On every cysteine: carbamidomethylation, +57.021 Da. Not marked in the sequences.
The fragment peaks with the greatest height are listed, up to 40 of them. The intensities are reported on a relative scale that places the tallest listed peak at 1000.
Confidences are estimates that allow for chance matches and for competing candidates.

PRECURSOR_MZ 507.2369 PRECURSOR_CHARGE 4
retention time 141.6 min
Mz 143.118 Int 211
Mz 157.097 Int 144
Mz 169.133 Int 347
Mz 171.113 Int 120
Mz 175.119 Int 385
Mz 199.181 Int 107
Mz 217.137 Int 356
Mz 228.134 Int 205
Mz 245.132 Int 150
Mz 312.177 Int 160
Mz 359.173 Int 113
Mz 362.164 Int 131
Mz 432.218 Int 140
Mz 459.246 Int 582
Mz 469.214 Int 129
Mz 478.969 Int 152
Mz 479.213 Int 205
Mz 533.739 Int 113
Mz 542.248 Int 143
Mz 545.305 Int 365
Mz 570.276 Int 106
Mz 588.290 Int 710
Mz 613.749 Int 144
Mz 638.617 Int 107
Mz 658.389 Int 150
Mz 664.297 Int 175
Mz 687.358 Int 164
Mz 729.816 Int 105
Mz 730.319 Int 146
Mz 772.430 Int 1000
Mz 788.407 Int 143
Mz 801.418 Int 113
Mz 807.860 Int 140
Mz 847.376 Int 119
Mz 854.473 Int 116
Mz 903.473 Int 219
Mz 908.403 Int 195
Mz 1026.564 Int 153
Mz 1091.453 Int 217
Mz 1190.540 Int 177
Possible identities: {"LPSNGVMHVDECVEFHR": "99%"}
Mods: only the fixed ones | Protein match: Cytoplasmic FMR1-interacting protein 1 (CYFIP1, Q7L576) | Location: 1113-1129 | Protein's organism: Homo sapiens | Neutral mass: 2024.918 Da | Residues the ladder does not order: S3-N4, G5-V6, D10-C12
Matched peaks: {"588.290": "y4+", "459.246": "y3+", "175.119": "y1+", "1091.453": "y8+", "908.403": "y15++", "1190.540": "y9+", "664.297": "y10++", "687.358": "y5+", "312.177": "y2+", "478.969": "y16++++", "730.319": "y11++ 13C", "807.860": "y13++", "570.276": "y4-H2O+", "729.816": "y11++"}

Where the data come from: The sample under study is from Homo sapiens. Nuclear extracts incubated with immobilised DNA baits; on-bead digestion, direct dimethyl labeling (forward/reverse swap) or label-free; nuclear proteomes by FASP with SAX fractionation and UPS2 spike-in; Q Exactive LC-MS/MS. Recorded for this sample: material: peripheral blood mononuclear cell nuclear extract; treatment: none (nuclear proteome); extract: nuclear extract, FASP digest; method: label-free, SAX fractionation; fraction: SAX pH 8. Fragmentation | HCD.